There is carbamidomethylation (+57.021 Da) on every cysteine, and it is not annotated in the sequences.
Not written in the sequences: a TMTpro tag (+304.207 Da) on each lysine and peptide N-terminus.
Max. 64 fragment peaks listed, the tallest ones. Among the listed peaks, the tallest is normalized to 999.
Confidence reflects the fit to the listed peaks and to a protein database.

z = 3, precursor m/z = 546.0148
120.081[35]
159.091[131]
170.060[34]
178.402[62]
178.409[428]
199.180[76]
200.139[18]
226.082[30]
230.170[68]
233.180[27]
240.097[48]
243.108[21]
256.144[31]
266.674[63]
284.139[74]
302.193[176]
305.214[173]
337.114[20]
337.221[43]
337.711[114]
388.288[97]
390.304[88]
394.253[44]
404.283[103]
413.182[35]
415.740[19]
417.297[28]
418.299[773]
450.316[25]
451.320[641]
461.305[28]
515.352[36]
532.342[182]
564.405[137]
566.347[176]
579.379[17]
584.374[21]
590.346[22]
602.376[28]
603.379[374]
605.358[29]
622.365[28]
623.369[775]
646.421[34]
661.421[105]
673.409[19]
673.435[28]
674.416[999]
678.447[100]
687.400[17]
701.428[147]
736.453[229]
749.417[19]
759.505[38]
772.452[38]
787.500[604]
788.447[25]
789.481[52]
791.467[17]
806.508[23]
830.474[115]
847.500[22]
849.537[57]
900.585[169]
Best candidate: VQAAILIGDK
Match probability: 0.99
Other candidates: -
Elemental formula: C62[13C]14H132N14[15N]4O20
Mass error: +0.6 ppm
From protein: Heat shock-related 70 kDa protein 2 (HSPA2, P54652)
Organism: Homo sapiens
Observed mass: 1635.023 Da
Cleavage: one end was not made by the enzyme
Order taken from the database: none
Explained peaks: 674.416 [b4]; 623.369 [y3]; 451.320 [y1]; 787.500 [b5]; 603.379 [b3]; 736.453 [y4]; 532.342 [b2]; 566.347 [y2]; 305.214 [whole tag]; 900.585 [b6]; 404.283 [b1]; 849.537 [y5]; 759.505 [a5]; 646.421 [a4]; 605.358 [y3-H2O]

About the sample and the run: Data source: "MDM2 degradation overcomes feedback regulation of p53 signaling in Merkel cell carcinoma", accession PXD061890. Sample: Homo sapiens. Cells lysed in 8 M urea/EPPS, reduced (TCEP), alkylated (iodoacetamide), methanol-chloroform precipitated, trypsin digested, TMT labelled and fractionated; analysed on Orbitrap Fusion Lumos. The protease here was trypsin. The measurements used Orbitrap Fusion Lumos as the mass spectrometer and HCD for fragmentation.